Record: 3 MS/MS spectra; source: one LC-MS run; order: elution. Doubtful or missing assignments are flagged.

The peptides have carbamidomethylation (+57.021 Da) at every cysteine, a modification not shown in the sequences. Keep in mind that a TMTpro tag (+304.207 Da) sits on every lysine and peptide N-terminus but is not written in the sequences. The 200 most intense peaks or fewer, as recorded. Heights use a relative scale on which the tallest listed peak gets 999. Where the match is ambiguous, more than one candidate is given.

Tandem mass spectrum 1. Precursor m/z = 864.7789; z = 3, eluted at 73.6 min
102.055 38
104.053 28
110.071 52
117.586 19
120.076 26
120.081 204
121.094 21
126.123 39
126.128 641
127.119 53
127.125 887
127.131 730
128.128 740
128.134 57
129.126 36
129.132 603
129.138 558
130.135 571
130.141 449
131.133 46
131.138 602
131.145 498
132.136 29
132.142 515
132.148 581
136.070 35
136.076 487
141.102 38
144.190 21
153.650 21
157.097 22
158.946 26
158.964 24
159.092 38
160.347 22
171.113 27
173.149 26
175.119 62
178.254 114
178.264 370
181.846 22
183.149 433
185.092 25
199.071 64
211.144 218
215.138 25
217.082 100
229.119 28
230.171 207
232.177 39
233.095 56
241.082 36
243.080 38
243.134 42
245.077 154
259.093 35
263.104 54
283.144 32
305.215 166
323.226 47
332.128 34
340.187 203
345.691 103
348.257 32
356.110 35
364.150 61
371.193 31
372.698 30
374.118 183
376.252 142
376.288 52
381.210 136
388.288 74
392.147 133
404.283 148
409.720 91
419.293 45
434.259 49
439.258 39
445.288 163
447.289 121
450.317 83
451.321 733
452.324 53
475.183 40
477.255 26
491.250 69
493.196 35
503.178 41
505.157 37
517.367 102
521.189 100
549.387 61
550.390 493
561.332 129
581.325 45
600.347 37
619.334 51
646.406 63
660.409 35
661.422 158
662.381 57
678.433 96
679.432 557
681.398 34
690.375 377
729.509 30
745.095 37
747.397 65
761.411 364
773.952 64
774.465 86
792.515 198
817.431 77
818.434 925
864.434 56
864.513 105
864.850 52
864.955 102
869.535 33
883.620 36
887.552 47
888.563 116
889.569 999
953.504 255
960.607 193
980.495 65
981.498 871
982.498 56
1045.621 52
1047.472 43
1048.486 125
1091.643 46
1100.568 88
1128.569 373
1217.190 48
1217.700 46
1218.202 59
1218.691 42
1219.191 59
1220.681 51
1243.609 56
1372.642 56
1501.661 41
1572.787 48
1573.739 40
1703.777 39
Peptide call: AANEAGYFN[Deamidated]EEMAPIEVK, 0.98
Elemental formula: C103[13C]14H180N22[15N]4O37S | Bonds covered: 16 of 17 | Measured neutral mass: 2591.315 Da | Order not fixed by the main ion series: N9-E10
Identified fragments:
102.055 → imm(E)
104.053 → imm(M)
120.081 → imm(F)
126.123 → tag reporter
126.128 → tag reporter
127.119 → tag reporter
127.125 → tag reporter
127.131 → tag reporter
128.128 → tag reporter
128.134 → tag reporter
129.126 → tag reporter
129.132 → tag reporter
129.138 → tag reporter
130.135 → tag reporter
130.141 → tag reporter
131.133 → tag reporter
131.138 → tag reporter
131.145 → tag reporter
132.136 → tag reporter
132.142 → tag reporter
132.148 → tag reporter
136.076 → imm(Y)
183.149 → internal-PI-CO
211.144 → internal-PI
215.138 → internal-IE-CO
217.082 → internal-N[Deamidated]E-CO
229.119 → internal-EV
241.082 → internal-EE-H2O
243.134 → internal-IE
245.077 → internal-N[Deamidated]E
259.093 → internal-EE
263.104 → internal-FN[Deamidated]
305.215 → intact tag
332.128 → internal-EMA
340.187 → internal-PIE
348.257 → a1
356.110 → internal-N[Deamidated]EE-H2O
374.118 → internal-N[Deamidated]EE
376.252 → b1
392.147 → internal-FN[Deamidated]E
419.293 → a2
439.258 → internal-PIEV
445.288 → y5++
447.289 → b2
451.321 → y1
452.324 → y1 M+1
505.157 → internal-N[Deamidated]EEM
521.189 → internal-FN[Deamidated]EE
550.390 → y2
561.332 → b3
661.422 → y3-H2O
662.381 → a4
679.432 → y3
690.375 → b4
761.411 → b5
792.515 → y4
818.434 → b6
889.569 → y5
953.504 → a7
960.607 → y6
981.498 → b7
982.498 → b7 M+1
1091.643 → y7
1100.568 → a8
1128.569 → b8
1220.681 → y8
1372.642 → b10

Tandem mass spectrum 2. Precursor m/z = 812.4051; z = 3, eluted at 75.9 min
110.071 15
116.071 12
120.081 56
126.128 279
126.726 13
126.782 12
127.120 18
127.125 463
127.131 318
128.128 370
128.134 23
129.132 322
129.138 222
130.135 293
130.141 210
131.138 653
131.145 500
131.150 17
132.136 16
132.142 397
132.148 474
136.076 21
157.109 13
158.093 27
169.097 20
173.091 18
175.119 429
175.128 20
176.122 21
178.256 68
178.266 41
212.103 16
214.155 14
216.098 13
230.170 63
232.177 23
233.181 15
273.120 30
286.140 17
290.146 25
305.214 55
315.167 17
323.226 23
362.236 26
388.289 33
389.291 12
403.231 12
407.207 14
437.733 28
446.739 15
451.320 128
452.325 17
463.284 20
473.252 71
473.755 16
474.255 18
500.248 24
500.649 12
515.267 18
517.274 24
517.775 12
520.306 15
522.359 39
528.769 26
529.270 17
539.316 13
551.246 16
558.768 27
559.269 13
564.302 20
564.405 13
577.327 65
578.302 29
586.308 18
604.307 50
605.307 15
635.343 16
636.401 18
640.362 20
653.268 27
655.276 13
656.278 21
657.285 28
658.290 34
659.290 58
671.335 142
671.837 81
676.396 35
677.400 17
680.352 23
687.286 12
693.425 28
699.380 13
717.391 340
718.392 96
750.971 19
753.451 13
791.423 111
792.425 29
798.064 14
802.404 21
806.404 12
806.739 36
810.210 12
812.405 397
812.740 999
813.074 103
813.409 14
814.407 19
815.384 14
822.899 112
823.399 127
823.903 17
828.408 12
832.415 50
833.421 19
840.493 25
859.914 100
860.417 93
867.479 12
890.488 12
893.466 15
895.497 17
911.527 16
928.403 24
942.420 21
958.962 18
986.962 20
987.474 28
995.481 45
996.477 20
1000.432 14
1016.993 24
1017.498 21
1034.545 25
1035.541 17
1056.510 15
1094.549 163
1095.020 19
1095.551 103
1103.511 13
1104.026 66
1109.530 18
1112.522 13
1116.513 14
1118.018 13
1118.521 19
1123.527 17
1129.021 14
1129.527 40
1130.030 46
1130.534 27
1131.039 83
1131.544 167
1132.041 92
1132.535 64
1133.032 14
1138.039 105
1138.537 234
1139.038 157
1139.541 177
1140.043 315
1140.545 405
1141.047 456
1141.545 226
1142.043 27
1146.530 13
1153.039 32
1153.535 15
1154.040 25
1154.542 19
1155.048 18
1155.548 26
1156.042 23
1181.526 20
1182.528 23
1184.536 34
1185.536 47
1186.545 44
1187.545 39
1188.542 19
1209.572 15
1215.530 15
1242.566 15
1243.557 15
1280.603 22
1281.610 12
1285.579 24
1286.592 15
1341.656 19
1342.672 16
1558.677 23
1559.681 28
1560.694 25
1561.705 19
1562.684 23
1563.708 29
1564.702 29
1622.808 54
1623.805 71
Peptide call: none found
Measured neutral mass: 2434.193 Da

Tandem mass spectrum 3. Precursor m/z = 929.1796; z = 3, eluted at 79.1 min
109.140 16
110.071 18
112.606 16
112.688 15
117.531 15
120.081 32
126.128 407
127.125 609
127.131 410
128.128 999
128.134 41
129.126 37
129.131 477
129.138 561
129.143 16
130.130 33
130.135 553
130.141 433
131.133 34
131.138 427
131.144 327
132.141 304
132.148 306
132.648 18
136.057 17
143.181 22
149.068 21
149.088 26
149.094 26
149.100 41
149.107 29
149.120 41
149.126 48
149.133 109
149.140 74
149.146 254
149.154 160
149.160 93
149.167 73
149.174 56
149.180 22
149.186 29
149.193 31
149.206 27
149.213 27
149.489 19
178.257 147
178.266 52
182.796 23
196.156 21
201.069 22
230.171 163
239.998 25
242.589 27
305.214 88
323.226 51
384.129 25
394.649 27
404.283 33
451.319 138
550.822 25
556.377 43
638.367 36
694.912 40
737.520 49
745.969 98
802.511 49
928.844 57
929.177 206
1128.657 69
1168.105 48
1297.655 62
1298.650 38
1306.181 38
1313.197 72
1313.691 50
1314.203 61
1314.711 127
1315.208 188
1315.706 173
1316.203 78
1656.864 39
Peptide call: KFEDFLVSMENNRDK picked at isotope +1, 0.85
Elemental formula: C105[13C]21H201N25[15N]6O36S | Bonds covered: 6 of 14 | Measured neutral mass: 2784.517 Da (M+1 peak) | Order not fixed by the main ion series: F2-D4, S8-D14
Identified fragments:
120.081 → imm(F)
126.128 → tag reporter
127.125 → tag reporter
127.131 → tag reporter
128.128 → tag reporter
128.134 → tag reporter
129.126 → tag reporter
129.131 → tag reporter
129.138 → tag reporter
129.143 → tag reporter
130.130 → tag reporter
130.135 → tag reporter
130.141 → tag reporter
131.133 → tag reporter
131.138 → tag reporter
131.144 → tag reporter
132.141 → tag reporter
132.148 → tag reporter
305.214 → intact tag
451.319 → y1
638.367 → b5++
694.912 → b6++
737.520 → b1
928.844 → prec+++
929.177 → prec+++ M+1
1128.657 → b4
1297.655 → y8
1298.650 → y8 M+1
1656.864 → y11

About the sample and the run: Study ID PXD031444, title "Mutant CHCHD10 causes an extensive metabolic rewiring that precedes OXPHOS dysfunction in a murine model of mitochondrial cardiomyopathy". Biological source: Mus musculus. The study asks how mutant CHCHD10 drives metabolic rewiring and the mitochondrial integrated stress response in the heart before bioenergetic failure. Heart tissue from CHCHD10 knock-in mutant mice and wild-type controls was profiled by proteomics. Experimental condition: material: heart. The sample was digested using trypsin. The instrument in this experiment was Orbitrap Fusion Lumos; ions were fragmented by HCD.